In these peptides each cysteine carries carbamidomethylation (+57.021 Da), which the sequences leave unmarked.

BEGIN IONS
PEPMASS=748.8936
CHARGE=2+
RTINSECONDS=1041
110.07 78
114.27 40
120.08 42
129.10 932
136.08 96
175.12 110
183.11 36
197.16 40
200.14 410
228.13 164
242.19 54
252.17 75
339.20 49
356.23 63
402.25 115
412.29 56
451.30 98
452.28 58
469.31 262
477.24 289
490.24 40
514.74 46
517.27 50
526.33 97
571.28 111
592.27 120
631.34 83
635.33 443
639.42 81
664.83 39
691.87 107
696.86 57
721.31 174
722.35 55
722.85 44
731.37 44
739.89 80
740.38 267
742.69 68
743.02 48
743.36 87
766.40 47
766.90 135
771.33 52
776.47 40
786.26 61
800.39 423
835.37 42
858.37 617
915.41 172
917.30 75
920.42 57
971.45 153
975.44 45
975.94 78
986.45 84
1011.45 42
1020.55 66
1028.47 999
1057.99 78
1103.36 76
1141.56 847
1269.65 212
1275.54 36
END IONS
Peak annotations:
175.12  y1
477.24  y4
592.27  y5
721.31  y6
858.37  y7
971.45  y8
1028.47  y9
514.74  y9^2+
1141.56  y10
571.28  y10^2+
1269.65  y11
635.33  y11^2+
691.87  y12^2+
228.13  b2
356.23  b3
469.31  b4
526.33  b5
639.42  b6
776.47  b7
1020.55  b9
1011.45  y9-NH3
339.20  b3-NH3
451.30  b4-H2O
452.28  b4-NH3
200.14  a2
739.89  p-H2O^2+
740.38  p-NH3^2+
242.19  internal LK
412.29  internal LKLG
110.07  immonium H
Candidates, best first:
* NLKLGIHEDSTNR: 99%
PTMs: none | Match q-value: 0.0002 | Organism: Homo sapiens | Precursor neutral mass: 1495.773 Da | Residues the ladder does not order: S10-N12

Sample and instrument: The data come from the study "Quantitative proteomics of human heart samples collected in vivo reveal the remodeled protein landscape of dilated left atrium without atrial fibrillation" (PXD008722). Organism of origin: Homo sapiens. The sample: material: right atrium biopsy; clinical group: mitral valve regurgitation; fraction: 8. The protease here was trypsin. The measurements used Q Exactive as the mass spectrometer and HCD for fragmentation.